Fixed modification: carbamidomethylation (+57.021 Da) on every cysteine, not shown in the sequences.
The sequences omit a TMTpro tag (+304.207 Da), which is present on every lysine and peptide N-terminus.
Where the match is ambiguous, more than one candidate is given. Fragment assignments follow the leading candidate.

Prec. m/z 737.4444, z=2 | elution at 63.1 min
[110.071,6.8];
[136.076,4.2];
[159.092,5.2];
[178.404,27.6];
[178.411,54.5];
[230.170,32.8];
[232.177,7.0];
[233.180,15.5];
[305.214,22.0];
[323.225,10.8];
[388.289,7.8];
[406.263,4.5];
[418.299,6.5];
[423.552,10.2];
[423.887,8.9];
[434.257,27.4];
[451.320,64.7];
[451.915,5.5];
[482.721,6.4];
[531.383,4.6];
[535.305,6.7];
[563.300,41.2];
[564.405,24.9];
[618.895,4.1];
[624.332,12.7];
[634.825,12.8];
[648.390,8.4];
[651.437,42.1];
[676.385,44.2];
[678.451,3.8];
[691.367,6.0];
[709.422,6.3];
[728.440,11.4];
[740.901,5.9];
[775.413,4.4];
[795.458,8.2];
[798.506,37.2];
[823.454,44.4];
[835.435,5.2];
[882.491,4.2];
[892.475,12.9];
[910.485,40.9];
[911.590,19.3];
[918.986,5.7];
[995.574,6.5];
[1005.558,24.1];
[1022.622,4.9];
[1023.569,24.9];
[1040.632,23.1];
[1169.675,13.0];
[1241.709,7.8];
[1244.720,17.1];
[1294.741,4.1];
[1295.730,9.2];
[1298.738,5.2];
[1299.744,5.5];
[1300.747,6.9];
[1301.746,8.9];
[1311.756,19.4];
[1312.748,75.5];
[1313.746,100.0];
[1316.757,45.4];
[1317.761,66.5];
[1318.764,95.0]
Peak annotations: 451.32 y(1), 564.41 y(2), 651.44 y(3), 798.51 y(4), 911.59 y(5), 1040.63 y(6), 434.26 b(1), 563.30 b(2), 676.39 b(3), 823.45 b(4), 910.49 b(5), 1023.57 b(6), 1022.62 y(6)-H2O, 892.48 b(5)-H2O, 1005.56 b(6)-H2O, 406.26 a(1), 535.31 a(2), 648.39 a(3), 795.46 a(4), 882.49 a(5), 995.57 a(6), 728.44 p-H2O(2+), 305.21 intact tag
Peptide matches:
#1 EELFSLK (very strong, 99%)
Monoisotopic mass: 1472.8736 Da | Share of listed intensity explained: 42% | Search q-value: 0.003 | Source protein: Molybdenum cofactor sulfurase (MOCOS, Q96EN8) | Location: 763-769 | Species: Homo sapiens | Neutral mass: 1472.874 Da

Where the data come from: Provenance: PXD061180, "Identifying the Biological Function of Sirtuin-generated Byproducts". Sample source (organism): Homo sapiens. Recorded for this sample: strain: HCT116; material: cell lysate; extract: soluble fraction after 48-58 °C heat gradient; multiplexed treatments: water control, O-acetyl-ADP-ribose, ADP-ribose, nicotinamide, NAD, AMP (1 mM each). Protein cleavage by trypsin. Fragmentation was carried out by HCD, with Orbitrap Fusion Lumos as the instrument.